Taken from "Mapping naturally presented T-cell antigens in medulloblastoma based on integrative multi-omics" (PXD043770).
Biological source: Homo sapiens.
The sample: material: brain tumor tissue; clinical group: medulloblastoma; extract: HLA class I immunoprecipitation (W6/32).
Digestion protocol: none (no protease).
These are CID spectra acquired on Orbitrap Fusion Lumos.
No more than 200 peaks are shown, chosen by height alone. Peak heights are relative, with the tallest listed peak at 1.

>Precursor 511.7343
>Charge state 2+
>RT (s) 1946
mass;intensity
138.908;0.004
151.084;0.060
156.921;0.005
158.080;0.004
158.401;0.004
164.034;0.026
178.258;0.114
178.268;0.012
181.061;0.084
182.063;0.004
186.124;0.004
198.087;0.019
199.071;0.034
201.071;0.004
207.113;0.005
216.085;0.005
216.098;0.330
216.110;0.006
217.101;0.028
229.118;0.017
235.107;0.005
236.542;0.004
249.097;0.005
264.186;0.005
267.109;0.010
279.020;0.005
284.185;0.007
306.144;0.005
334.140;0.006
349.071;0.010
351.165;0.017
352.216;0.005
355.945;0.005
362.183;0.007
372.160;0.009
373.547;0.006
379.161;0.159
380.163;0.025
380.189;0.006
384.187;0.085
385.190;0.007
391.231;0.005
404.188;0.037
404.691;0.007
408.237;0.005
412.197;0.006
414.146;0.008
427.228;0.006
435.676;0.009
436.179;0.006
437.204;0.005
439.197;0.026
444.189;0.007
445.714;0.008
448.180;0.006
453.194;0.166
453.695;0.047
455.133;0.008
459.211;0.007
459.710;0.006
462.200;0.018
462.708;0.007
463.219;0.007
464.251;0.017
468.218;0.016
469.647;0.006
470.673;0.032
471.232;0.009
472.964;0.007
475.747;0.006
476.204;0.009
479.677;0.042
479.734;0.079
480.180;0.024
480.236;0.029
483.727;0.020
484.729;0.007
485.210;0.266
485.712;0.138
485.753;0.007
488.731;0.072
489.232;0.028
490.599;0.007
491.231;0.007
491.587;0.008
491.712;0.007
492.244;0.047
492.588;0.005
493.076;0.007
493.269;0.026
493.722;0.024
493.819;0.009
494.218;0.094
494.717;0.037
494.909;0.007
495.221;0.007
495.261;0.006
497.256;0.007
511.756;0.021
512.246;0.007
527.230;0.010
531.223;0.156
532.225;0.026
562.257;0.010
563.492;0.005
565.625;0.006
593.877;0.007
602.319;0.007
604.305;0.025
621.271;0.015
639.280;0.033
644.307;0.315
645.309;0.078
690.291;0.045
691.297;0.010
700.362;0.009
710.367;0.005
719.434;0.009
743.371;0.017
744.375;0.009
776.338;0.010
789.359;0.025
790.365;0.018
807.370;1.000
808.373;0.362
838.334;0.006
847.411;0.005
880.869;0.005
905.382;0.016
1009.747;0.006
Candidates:
1. SQYLM[+15.9949]HEV | confident
Error: +0.2 ppm
Cleavages seen: 7 of 7
From protein: Constitutive coactivator of PPAR-gamma-like protein 1 (FAM120A, Q9NZB2)
Residues: 215-222
Neutral mass: 1021.454 Da
Stretches of unproven order: none
Fragment matches: 807.370 y6; 808.373 y6 M+1; 216.098 b2; 644.307 y5; 453.194 b7++; 379.161 b3; 531.223 y4; 384.187 y3; 479.734 precursor-CH4SO++; 645.309 y5 M+1; 453.695 b7++ M+1; 492.244 b4; 404.188 y6++; 199.071 b2-NH3; 639.280 b5; 480.236 precursor-CH4SO++ M+1; 217.101 b2 M+1; 532.225 y4 M+1; 380.163 b3 M+1; 789.359 y6-H2O; 198.087 b2-H2O; 790.365 y6-H2O M+1; 743.371 y6-CH4SO; 351.165 a3; 229.118 y2-H2O; 464.251 a4; 468.218 y7++; 905.382 b7; 621.271 b5-H2O; 527.230 int. LM[+15.9949]HE; 776.338 b6; 267.109 int. HE; 744.375 y6-CH4SO M+1; 414.146 int. M[+15.9949]HE; 385.190 y3 M+1; 444.189 b7-H2O++; 459.211 y7-H2O++; 404.691 y6++ M+1; 459.710 y7-H2O++ M+1; 249.097 int. HE-H2O